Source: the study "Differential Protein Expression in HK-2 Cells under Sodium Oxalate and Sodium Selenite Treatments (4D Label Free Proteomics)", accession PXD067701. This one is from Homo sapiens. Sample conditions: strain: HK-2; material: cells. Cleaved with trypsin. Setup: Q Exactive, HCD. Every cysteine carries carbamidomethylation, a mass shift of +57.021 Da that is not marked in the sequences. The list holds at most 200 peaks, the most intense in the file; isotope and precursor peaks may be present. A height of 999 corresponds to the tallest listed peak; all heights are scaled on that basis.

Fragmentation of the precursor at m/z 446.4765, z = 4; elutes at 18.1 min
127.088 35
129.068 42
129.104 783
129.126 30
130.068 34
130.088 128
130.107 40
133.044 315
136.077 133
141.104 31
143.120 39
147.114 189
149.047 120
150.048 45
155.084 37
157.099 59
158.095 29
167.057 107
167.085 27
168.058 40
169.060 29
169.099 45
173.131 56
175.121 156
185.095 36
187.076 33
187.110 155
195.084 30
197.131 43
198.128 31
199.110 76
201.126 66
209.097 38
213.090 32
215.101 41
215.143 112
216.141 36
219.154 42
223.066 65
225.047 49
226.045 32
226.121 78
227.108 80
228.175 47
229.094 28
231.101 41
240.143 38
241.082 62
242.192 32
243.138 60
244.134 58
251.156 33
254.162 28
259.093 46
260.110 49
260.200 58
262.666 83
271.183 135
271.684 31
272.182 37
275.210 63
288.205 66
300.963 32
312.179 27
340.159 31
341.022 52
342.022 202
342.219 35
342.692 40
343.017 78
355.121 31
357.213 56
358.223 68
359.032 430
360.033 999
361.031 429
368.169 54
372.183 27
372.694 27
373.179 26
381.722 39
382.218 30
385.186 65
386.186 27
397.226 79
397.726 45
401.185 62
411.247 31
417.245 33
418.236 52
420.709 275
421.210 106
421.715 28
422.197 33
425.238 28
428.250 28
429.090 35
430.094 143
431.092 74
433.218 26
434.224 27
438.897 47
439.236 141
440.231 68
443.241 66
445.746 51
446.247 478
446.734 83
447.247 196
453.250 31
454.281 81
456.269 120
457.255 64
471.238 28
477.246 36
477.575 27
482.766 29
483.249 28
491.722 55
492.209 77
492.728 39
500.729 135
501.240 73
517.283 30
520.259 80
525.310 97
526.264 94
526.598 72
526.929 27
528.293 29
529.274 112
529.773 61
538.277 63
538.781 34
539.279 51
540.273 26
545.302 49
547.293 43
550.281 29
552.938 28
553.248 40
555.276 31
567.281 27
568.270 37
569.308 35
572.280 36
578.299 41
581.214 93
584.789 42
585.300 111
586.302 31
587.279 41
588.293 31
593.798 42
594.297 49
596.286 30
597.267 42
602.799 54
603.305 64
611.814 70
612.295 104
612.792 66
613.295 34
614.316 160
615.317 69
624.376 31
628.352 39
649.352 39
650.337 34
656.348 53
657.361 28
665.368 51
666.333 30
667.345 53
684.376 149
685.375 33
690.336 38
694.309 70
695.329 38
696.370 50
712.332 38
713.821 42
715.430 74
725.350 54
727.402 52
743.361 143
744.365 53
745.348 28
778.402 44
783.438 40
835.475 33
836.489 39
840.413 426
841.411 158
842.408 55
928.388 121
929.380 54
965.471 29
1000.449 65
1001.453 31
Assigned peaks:
mz,ion
147.114,y1 +K
260.200,y2 +L
454.281,y4 +GH
614.316,y5 +C
743.361,y6 +E
372.183,y6^2
840.413,y7 +P
420.709,y7^2
1000.449,y8 +C
500.729,y8^2
228.175,b2 +VK
342.219,b3 +N
456.269,b4 +N
684.376,b6 +ID
342.692,b6^2
783.438,b7 +V
585.300,b10^2 +CPE
129.104,y1-H2O
130.088,y1-NH3
725.350,y6-H2O
491.722,y8-H2O^2
492.209,y8-NH3^2
712.332,y12-H2O^2
439.236,b4-NH3
667.345,b6-NH3
355.121,internal CGH
694.309,internal PECGHL
133.044,imm(C(cam))
421.210,y7^2 M+1
421.715,y7^2 M+2
615.317,y5 M+1
685.375,b6 M+1
744.365,y6 M+1
841.411,y7 M+1
842.408,y7 M+2
1001.453,y8 M+1
Peptide: VKNNIDVCPECGHLK
Estimated confidence: near certain
Modified residues: only the fixed ones
Formula: C74H123N23O24S2
Calculated mass: 1781.8553 Da
Backbone bonds with an ion: 11 of 14
Source protein: Large ribosomal subunit protein bL32m (MRPL32, Q9BYC8)
Residues: 103-117
Taxon: Homo sapiens
Order taken from the database: V1-K2, I5-D6, G12-H13